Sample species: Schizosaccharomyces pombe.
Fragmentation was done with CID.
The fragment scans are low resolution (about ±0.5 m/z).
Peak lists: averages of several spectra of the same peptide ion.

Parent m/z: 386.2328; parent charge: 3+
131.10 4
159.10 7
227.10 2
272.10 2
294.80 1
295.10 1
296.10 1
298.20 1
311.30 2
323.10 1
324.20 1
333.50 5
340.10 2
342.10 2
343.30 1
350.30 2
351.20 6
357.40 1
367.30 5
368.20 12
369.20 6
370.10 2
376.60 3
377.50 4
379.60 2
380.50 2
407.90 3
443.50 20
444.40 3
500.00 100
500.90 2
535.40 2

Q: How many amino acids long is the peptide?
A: 10 residues in total.

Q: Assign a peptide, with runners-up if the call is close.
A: SALALLHIYR (confidence 0.99)

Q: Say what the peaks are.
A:
- 131.10: a2
- 159.10: b2
- 351.20: y5++
- 407.90: y6++
- 443.50: y7++
- 500.00: y8++
- 535.40: y9++